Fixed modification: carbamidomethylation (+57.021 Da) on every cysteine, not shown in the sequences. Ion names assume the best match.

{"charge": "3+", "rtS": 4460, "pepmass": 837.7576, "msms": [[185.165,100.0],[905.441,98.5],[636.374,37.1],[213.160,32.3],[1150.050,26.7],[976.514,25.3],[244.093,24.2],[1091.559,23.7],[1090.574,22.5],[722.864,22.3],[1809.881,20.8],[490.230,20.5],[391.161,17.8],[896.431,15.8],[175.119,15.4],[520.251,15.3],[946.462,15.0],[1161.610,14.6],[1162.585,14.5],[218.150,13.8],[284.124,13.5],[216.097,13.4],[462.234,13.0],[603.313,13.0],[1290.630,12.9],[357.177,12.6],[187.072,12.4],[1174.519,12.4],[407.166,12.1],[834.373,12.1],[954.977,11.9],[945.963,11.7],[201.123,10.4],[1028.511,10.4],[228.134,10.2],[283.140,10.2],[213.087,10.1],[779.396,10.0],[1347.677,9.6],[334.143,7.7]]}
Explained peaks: 218.15 = y2 +AK, 636.37 = y6, 976.51 = y10, 1162.59 = y12 +AD, 1290.63 = y13 +Q, 1809.88 = y18, 905.44 = y18++, 954.98 = y19++ +V, 1028.51 = y20++ +F, 1150.05 = y23++ +GGE, 213.16 = b2 +VL, 603.31 = b6, 201.12 = y2-NH3, 896.43 = y18-H2O++, 945.96 = y19-H2O++, 946.46 = y19-NH3++, 185.17 = a2, 187.07 = int GE, 213.09 = int PD, 228.13 = int LGG, 244.09 = int GGE, 357.18 = int LGGE, 391.16 = int GGEF, 407.17 = int PGDH, 520.25 = int PGDHI
First choice: VLGGEFVPGDHIQADAGPDGLTFAK, very likely, 90%
Modifications: none; Formula: C113H171N29O36; Calculated mass: 2510.2442 Da; Precursor error: +2.7 ppm; Explained intensity: 73%; From protein: Chaperone protein ClpB (clpB, A0A7Y4IJ11); Species: Myxococcus xanthus

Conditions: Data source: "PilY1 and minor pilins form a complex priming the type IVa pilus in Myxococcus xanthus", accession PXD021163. The origin of the sample is Myxococcus xanthus DK 1622. Sample details: strain: DK1622 derivative. Digestion: trypsin. Analysis was carried out on Q Exactive.